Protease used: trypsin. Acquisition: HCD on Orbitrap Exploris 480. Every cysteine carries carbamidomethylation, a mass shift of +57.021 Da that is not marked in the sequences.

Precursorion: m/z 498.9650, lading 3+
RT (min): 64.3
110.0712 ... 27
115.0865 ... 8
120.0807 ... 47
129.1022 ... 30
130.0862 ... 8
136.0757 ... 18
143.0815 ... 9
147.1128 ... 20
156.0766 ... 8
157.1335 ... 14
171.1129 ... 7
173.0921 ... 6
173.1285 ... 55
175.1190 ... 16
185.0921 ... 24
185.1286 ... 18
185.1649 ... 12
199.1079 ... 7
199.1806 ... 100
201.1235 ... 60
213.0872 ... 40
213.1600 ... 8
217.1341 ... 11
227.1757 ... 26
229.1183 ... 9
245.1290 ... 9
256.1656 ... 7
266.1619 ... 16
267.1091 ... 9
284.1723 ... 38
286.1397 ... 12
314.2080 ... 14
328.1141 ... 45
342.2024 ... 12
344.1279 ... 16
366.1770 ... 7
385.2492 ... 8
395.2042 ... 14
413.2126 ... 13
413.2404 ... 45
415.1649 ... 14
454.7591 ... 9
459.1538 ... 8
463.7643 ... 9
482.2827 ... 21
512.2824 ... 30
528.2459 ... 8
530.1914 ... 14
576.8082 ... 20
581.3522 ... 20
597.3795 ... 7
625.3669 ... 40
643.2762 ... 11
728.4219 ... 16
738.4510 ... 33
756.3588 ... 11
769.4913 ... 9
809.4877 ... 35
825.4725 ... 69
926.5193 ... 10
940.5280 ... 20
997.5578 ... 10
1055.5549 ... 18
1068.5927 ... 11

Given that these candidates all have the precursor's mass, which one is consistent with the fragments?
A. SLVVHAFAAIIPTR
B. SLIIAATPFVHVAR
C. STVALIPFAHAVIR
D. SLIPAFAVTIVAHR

B, namely SLIIAATPFVHVAR. Ion matches (b and y): 4 for A, 13 for B, 1 for C and 4 for D.

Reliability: 0.99
Peak assignments:
ion	m/z
imm. H	110.0712
imm. F	120.0807
a2	173.1285
y1	175.1190
b2	201.1235
int IAA	256.1656
b3	314.2080
y7²⁺	413.2404
y8-H2O²⁺	454.7591
y8²⁺	463.7643
y4	482.2827
y5	581.3522
b12²⁺	625.3669
y6	728.4219
y7	825.4725
y8	926.5193
y9	997.5578
y10	1068.5927